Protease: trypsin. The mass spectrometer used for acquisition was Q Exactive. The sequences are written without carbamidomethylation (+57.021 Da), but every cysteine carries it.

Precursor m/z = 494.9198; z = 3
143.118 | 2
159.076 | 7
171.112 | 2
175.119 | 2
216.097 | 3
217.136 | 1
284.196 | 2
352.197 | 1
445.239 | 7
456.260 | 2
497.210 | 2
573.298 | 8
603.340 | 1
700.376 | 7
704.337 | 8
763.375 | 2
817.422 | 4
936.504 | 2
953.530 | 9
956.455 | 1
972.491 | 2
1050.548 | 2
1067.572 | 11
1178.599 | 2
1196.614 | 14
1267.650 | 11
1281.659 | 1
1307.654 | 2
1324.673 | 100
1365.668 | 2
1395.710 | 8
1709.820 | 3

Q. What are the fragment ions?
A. [(1324.673, "y12"), (1196.614, "y10"), (1067.572, "y9"), (1267.650, "y11"), (953.530, "y8"), (1395.710, "y13"), (159.076, "b2"), (700.376, "y6"), (216.097, "b3"), (1307.654, "y12-NH3"), (936.504, "y8-NH3"), (1178.599, "y10-H2O"), (1050.548, "y9-NH3"), (456.260, "y4"), (175.119, "y1"), (352.197, "y3-NH3")]

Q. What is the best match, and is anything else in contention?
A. SAGAENPRPFSPPR (confidence 99%)